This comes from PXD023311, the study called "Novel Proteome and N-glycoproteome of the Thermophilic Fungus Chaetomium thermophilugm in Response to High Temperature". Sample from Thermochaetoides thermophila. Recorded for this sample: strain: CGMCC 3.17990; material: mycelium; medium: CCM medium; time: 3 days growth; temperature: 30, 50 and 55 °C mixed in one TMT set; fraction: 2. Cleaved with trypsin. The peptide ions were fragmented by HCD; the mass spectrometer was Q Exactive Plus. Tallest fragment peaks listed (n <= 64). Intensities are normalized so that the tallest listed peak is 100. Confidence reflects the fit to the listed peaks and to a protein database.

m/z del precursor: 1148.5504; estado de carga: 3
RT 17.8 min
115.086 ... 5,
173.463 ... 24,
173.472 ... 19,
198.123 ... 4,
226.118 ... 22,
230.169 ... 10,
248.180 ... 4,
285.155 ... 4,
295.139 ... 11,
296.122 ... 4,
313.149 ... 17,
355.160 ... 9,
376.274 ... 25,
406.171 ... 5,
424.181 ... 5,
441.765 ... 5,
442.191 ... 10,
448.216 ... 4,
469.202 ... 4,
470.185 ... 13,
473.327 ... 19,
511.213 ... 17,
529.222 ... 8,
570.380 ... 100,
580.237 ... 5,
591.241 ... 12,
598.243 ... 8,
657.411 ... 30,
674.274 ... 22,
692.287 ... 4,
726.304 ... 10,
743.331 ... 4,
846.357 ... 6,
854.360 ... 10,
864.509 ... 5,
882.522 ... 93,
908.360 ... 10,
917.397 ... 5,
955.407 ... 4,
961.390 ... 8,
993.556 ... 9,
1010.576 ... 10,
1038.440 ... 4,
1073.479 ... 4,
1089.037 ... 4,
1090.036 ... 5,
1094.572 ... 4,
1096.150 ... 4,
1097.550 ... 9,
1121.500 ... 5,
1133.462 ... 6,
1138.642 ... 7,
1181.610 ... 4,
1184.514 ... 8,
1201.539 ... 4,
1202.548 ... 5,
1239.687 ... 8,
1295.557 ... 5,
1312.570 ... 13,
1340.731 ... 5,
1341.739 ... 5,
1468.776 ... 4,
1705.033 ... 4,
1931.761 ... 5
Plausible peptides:
#1 [Acetyl]-SSPQSYDTATAVPGAEDQQQTTQQPQSPPK[TMT6plex] | 99%
Modifications: acetylation on the N-terminus and a TMT 6/10/11-plex tag on K30
Formula: C142[13C]4H228N39[15N]O56
Mass error: -1.0 ppm
Intensity explained: 74%
Backbone bonds with an ion: 14 of 29
Fragment annotation: y3 = 570.380 | y6 = 882.522 | y4 = 657.411 | y1 = 376.274 | b6-H2O = 674.274 | int(PQ) = 226.118 | y2 = 473.327 | int(SPQ) = 313.149 | b5-H2O = 511.213 | int(PGAED) = 470.185 | int(PQSYD) = 591.241 | int(SPQ-H2O) = 295.139 | b4 = 442.191 | b8 = 908.360 | whole tag = 230.169 | y7 = 1010.576 | y18^2 = 1097.550 | y7-NH3 = 993.556 | int(PGAE) = 355.160 | b9-H2O = 961.390 | b5 = 529.222 | y9 = 1239.687 | int(PGAEDQ) = 598.243 | y8 = 1138.642 | b11-H2O = 1133.462 | b4-H2O = 424.181 | y10 iso1 = 1341.739 | y10 = 1340.731 | y6-H2O = 864.509 | y6^2 = 441.765 | y18-NH3^2 = 1089.037 | b6 = 692.287 | int(PQ-CO) = 198.123 | b3-H2O = 296.122